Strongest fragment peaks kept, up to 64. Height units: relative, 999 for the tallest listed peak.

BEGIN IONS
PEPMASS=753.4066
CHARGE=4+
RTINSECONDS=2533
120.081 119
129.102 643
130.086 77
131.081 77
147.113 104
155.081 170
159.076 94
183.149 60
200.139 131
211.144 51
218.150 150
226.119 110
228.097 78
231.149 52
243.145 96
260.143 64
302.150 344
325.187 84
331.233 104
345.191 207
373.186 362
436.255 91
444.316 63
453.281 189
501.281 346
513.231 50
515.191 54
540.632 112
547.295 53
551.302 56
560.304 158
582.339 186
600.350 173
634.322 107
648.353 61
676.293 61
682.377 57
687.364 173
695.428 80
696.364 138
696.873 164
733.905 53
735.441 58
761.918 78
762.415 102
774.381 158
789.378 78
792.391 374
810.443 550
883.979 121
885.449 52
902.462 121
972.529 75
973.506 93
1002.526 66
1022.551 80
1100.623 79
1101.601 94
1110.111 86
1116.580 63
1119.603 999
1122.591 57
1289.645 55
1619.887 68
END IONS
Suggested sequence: ASSSSMKIPLNKFPGFAKPGTEQYLLAK [0.99]
PTMs: none
Molecular formula: C138H220N34O39S
Monoisotopic mass: 3009.5998 Da
Share of listed intensity explained: 79%
Bonds covered: 14 of 27
Species: Homo sapiens
Fragment ions: 120.08 = F immonium; 129.10 = y1-H2O+; 130.09 = y1-NH3+; 131.08 = a2+; 147.11 = y1+; 155.08 = internal PG; 159.08 = b2+; 183.15 = internal IP-CO; 200.14 = y2-H2O+; 211.14 = internal IP; 218.15 = y2+; 228.10 = b3-H2O+; 243.15 = internal NK; 260.14 = internal MK; 302.15 = internal FPG; 325.19 = internal PLN; 331.23 = y3+; 373.19 = internal PGFA; 444.32 = y4+; 453.28 = internal PLNK; 501.28 = internal PGFAK; 513.23 = internal PGTEQ; 540.63 = y15+++; 551.30 = y10-H2O++; 560.30 = y10++; 600.35 = internal PLNKF; 676.29 = internal PGTEQY; 687.36 = b13-H2O++; 696.36 = b13++; 735.44 = y6+; 761.92 = y14++; 762.42 = y14++ isotope; 774.38 = b8-H2O+; 792.39 = b8+; 810.44 = y15++; 883.98 = y16++; 1002.53 = b10+; 1022.55 = y9+; 1101.60 = y10-H2O+; 1110.11 = y20++; 1116.58 = b11+; 1119.60 = y10+; 1619.89 = y15+

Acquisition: The analysed material came from Homo sapiens. Digestion enzyme: trypsin. Ions fragmented via HCD.